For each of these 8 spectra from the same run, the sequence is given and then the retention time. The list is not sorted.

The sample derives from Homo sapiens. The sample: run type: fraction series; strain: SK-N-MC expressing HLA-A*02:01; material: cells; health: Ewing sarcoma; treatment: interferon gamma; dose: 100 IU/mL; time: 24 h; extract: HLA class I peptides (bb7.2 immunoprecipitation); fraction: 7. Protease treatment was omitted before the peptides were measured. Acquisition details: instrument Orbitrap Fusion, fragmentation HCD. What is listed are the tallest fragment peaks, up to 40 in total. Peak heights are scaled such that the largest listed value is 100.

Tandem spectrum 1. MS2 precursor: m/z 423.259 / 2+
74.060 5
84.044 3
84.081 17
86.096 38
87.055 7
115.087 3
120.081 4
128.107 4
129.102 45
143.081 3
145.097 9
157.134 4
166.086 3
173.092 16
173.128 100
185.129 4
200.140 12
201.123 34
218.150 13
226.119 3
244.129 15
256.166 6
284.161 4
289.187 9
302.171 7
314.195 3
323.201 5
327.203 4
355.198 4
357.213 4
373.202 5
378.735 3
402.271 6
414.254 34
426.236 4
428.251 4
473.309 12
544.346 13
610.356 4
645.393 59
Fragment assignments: 218.150 -> y2, 289.187 -> y3, 402.271 -> y4, 473.309 -> y5, 544.346 -> y6, 645.393 -> y7, 323.201 -> y7(2+), 201.123 -> b2, 302.171 -> b3, 378.735 -> b8(2+), 200.140 -> y2-H2O, 314.195 -> y7-H2O(2+), 284.161 -> b3-H2O, 355.198 -> b4-H2O, 426.236 -> b5-H2O, 610.356 -> b7-H2O, 173.128 -> a2, 414.254 -> prec-H2O(2+), 115.087 -> AA-CO internal, 143.081 -> AA internal, 145.097 -> TA-CO internal, 157.134 -> AL-CO internal, 173.092 -> TA internal, 185.129 -> AL internal, 226.119 -> TAA-H2O internal, 244.129 -> TAA internal, 256.166 -> AAL internal, 327.203 -> AALA internal, 357.213 -> LTAA internal, 74.060 -> immonium T, 84.081 -> immonium K-NH3, 86.096 -> immonium L/I
Call: SLTAALAKA - near certain
tR = 45.3 min

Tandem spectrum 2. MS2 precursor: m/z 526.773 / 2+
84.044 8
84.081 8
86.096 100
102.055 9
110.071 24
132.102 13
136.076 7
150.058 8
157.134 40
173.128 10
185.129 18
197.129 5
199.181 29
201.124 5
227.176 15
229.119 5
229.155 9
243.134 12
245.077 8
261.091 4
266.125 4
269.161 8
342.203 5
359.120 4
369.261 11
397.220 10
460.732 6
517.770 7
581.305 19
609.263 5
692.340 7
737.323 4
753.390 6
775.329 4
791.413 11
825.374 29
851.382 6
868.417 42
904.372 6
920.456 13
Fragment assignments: 132.102 -> y1, 397.220 -> y3, 753.390 -> y6, 868.417 -> y7, 185.129 -> b2, 243.134 -> y2-NH3, 157.134 -> a2, 517.770 -> prec-H2O(2+), 201.124 -> LD-CO internal, 229.119 -> LD internal, 245.077 -> DE internal, 266.125 -> HQ internal, 359.120 -> DEN internal, 84.044 -> immonium E-H2O, 86.096 -> immonium L/I, 102.055 -> immonium E, 110.071 -> immonium H
Call: ALDENLHQL - near certain
tR = 50.8 min

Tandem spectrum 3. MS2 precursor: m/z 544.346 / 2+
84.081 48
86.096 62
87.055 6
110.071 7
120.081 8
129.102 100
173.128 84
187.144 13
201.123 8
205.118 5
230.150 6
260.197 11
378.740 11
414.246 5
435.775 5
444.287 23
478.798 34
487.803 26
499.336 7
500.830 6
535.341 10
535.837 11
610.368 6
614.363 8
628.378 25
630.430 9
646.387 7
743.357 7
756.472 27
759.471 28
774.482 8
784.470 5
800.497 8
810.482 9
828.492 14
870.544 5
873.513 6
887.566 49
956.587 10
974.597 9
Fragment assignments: 260.197 -> y2, 630.430 -> y5, 759.471 -> y6, 887.566 -> y7, 444.287 -> y7(2+), 500.830 -> y8(2+), 201.123 -> b2, 614.363 -> b5, 828.492 -> b7, 956.587 -> b8, 478.798 -> b8(2+), 870.544 -> y7-NH3, 435.775 -> y7-NH3(2+), 810.482 -> b7-H2O, 173.128 -> a2, 800.497 -> a7, 535.341 -> prec-H2O(2+), 535.837 -> prec-NH3(2+), 230.150 -> TK internal, 414.246 -> KER internal, 499.336 -> RLTK internal, 84.081 -> immonium K-NH3, 86.096 -> immonium L/I
Call: SLKERLTKI - near certain
tR = 38.1 min

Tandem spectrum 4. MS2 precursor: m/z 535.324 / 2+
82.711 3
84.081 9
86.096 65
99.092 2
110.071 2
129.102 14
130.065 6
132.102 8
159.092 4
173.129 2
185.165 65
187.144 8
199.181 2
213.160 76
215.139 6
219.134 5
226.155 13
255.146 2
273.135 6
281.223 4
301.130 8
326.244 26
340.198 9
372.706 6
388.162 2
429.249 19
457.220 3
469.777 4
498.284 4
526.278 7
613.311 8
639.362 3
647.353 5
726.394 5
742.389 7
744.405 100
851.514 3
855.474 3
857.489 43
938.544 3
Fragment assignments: 132.102 -> y1, 219.134 -> y2, 647.353 -> y5, 744.405 -> y6, 372.706 -> y6(2+), 857.489 -> y7, 429.249 -> y7(2+), 213.160 -> b2, 326.244 -> b3, 851.514 -> b7, 938.544 -> b8, 469.777 -> b8(2+), 726.394 -> y6-H2O, 185.165 -> a2, 226.155 -> PK internal, 273.135 -> NW-CO internal, 301.130 -> NW internal, 340.198 -> PKN internal, 388.162 -> NWS internal, 526.278 -> PKNW internal, 613.311 -> PKNWS internal, 84.081 -> immonium K-NH3, 86.096 -> immonium L/I, 159.092 -> immonium W
Call: VIIPKNWSL - near certain
tR = 76.5 min

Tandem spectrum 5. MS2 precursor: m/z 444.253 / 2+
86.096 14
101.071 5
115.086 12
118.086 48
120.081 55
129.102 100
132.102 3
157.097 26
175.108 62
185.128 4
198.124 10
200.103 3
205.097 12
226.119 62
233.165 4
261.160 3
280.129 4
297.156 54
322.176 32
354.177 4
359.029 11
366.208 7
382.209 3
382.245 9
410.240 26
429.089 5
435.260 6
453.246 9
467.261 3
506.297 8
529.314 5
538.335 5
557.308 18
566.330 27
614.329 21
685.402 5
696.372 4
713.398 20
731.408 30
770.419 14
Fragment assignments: 118.086 -> y1, 175.108 -> y2, 322.176 -> y3, 435.260 -> y4, 506.297 -> y5, 731.408 -> y7, 157.097 -> b2, 382.209 -> b4, 453.246 -> b5, 566.330 -> b6, 713.398 -> b7, 770.419 -> b8, 696.372 -> b7-NH3, 129.102 -> a2, 538.335 -> a6, 685.402 -> a7, 185.128 -> AL internal, 198.124 -> PQ-CO internal, 200.103 -> QA internal, 205.097 -> FG internal, 226.119 -> PQ internal, 233.165 -> LF-CO internal, 261.160 -> LF internal, 297.156 -> PQA internal, 410.240 -> PQAL internal, 557.308 -> PQALF internal, 614.329 -> PQALFG internal, 86.096 -> immonium L/I, 101.071 -> immonium Q, 120.081 -> immonium F
Call: GVPQALFGV - near certain
tR = 90.8 min

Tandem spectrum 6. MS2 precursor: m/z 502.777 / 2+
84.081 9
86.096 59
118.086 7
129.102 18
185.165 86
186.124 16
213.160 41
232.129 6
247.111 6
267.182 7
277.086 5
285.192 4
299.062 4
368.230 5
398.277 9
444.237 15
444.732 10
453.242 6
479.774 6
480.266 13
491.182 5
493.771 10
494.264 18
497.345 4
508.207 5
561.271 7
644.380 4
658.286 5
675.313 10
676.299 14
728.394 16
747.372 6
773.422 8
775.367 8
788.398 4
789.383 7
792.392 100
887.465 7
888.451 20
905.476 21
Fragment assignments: 118.086 -> y1, 232.129 -> y2, 508.207 -> y4, 792.392 -> y7, 905.476 -> y8, 453.242 -> y8(2+), 213.160 -> b2, 398.277 -> b4, 497.345 -> b5, 644.380 -> b6, 773.422 -> b7, 887.465 -> b8, 444.237 -> b8(2+), 491.182 -> y4-NH3, 728.394 -> y7-CH4SO, 775.367 -> y7-NH3, 888.451 -> y8-NH3, 444.732 -> y8-NH3(2+), 185.165 -> a2, 493.771 -> prec-H2O(2+), 494.264 -> prec-NH3(2+), 186.124 -> GK internal, 247.111 -> VM(ox) internal, 277.086 -> M(ox)E internal, 285.192 -> GKV internal, 84.081 -> immonium K-NH3, 86.096 -> immonium L/I
Call: VLGKVM(ox)ENV - near certain
tR = 36.2 min

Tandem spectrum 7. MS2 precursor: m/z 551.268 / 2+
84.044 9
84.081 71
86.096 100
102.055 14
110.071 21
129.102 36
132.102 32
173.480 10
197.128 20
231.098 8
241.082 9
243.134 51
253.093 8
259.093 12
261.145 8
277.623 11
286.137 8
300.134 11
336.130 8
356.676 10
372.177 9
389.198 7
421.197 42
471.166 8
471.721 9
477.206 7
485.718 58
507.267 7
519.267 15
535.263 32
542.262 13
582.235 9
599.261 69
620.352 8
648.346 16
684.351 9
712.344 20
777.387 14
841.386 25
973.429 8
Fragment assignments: 132.102 -> y1, 261.145 -> y2, 973.429 -> y8, 599.261 -> b5, 300.134 -> b5(2+), 712.344 -> b6, 356.676 -> b6(2+), 841.386 -> b7, 421.197 -> b7(2+), 485.718 -> b8(2+), 243.134 -> y2-H2O, 372.177 -> y3-H2O, 535.263 -> b5-CH4SO, 582.235 -> b5-NH3, 648.346 -> b6-CH4SO, 777.387 -> b7-CH4SO, 477.206 -> b8-NH3(2+), 684.351 -> a6, 519.267 -> prec-CH4SO(2+), 542.262 -> prec-H2O(2+), 231.098 -> EE-CO internal, 241.082 -> EE-H2O internal, 253.093 -> DH internal, 259.093 -> EE internal, 471.166 -> AM(ox)DH internal, 84.044 -> immonium E-H2O, 84.081 -> immonium K-NH3, 86.096 -> immonium L/I, 102.055 -> immonium E, 110.071 -> immonium H
Call: KAM(ox)DHIEEL - near certain
tR = 31.1 min

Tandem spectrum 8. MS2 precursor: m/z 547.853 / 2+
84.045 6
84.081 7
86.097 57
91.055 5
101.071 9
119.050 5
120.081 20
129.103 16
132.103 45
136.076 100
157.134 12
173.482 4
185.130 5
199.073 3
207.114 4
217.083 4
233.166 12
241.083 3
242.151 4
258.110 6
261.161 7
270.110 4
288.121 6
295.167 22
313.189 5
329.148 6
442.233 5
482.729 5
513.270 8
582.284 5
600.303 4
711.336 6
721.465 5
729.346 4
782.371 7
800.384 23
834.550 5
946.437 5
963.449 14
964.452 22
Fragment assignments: 132.103 -> y1, 295.167 -> y2, 721.465 -> y6, 834.550 -> y7, 261.161 -> b2, 233.166 -> a2, 84.081 -> immonium K-NH3, 86.097 -> immonium L/I, 120.081 -> immonium F, 136.076 -> immonium Y
Call: FLIAKVKYL - very likely
Probable second peptide in the scan: ALQEASEAYL, 2+, precursor 547.77. Ions: 185.130 -> b2, 313.189 -> b3, 442.233 -> b4, 513.270 -> b5, 582.284 -> y5, 600.303 -> b6, 729.346 -> b7, 800.384 -> b8, 963.449 -> b9
tR = 65.8 min